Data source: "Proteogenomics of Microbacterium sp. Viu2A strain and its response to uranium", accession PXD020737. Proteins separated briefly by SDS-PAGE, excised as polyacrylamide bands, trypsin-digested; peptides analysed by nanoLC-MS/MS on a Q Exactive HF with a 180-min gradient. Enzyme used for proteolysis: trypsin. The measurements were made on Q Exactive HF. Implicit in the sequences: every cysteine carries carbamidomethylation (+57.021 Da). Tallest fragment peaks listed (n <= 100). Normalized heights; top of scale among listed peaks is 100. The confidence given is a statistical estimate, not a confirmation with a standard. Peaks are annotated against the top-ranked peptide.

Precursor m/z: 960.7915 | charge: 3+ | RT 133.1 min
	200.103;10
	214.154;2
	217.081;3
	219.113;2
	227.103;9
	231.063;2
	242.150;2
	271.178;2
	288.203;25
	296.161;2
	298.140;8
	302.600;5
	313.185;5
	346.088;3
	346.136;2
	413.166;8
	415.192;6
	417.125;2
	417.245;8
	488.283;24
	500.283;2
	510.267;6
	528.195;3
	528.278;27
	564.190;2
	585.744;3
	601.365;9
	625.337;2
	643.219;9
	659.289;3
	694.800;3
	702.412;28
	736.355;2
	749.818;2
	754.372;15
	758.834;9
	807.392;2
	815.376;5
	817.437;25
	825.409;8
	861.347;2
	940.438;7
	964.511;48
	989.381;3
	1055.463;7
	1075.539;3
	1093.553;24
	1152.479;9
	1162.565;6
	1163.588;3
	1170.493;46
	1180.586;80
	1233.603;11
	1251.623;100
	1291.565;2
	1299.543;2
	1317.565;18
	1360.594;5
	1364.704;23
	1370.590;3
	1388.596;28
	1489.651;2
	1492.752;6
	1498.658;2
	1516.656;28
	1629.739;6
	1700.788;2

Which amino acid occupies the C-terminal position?
Arginine (R).

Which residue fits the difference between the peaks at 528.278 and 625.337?
Difference 97.059, in line with proline (P) (residue mass 97.053).

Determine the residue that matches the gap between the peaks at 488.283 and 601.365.
Gap: 113.082 | Match: leucine or isoleucine (L/I) | Residue mass: 113.084

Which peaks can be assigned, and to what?
y2 288.20, y3 417.25, y4 488.28, y5 601.37, y6 702.41, y7 817.44, y8 964.51, y9 1093.55, y10 1180.59, y11 1251.62, y12 1364.70, y13 1492.75, y22(2+) 1233.60, b3 415.19, b4 528.28, b5 625.34, b6 754.37, b7 825.41, b8 940.44, b9 1055.46, b10 1170.49, b10(2+) 585.74, b11 1317.57, b11(2+) 659.29, b12 1388.60, b12(2+) 694.80, b13 1516.66, b13(2+) 758.83, b14 1629.74, b14(2+) 815.38, b15 1700.79, y2-17 271.18, y9-18 1075.54, y10-18 1162.57, b4-18 510.27, b6-18 736.36, b7-18 807.39, b10-18 1152.48, b11-18 1299.54, b12-18 1370.59, b13-18 1498.66, b13-18(2+) 749.82, a4 500.28, a12 1360.59, internal AQ 200.10, internal QI-28 214.15, internal SE 217.08, internal FA 219.11, internal PE 227.10, internal DD 231.06, internal QI 242.15, internal PEA 298.14, internal AQI 313.19, internal DDD 346.09, internal PEAD 413.17, internal ADDD 417.13, internal PEADD 528.20, internal PEADDD 643.22

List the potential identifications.
ERELPEADDDFAQIASEFDTIAELR (very high, 99%)

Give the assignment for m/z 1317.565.
m/z: 1317.565 | Ion: b11 | Description: the first 11 residues (ERELPEADDDF), charge 1+